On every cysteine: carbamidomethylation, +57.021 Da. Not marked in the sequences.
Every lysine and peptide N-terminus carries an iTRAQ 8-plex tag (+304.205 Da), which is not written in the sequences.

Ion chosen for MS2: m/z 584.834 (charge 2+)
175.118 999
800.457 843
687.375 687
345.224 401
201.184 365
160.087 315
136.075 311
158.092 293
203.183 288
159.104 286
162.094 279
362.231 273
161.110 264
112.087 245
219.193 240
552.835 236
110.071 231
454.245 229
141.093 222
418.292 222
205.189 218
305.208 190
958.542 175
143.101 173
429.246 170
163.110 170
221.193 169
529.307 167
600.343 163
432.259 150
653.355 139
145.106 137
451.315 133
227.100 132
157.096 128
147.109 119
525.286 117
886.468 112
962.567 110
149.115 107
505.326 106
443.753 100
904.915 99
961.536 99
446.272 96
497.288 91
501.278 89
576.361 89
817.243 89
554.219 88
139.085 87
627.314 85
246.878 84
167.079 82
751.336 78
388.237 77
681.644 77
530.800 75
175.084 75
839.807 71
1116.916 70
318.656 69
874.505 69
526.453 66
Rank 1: ISAM(+15.99)TVAR
ID confidence: 99%
Not ruled out: -
Bond coverage: 6 of 7; Taxon: Phaeodactylum tricornutum; Observed mass: 1167.653 Da
What each peak is:
* 175.118 = y1
* 687.375 = y7-CH4SO
* 345.224 = y3
* 158.092 = y1-NH3
* 112.087 = Imm-R-NH3
* 552.835 = precursor-CH4SO^2
* 418.292 = b1
* 429.246 = y4-NH3
* 529.307 = y5-CH4SO
* 600.343 = y6-CH4SO
* 505.326 = b2
* 446.272 = y4
* 576.361 = b3

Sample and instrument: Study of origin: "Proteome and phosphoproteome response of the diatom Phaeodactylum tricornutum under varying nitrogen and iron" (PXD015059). Sample origin: Phaeodactylum tricornutum. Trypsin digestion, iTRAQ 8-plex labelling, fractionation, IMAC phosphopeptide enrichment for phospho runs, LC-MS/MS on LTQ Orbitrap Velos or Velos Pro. Conditions of this sample: material: cells. The enzyme used for digestion was trypsin. Recorded on LTQ Orbitrap Velos.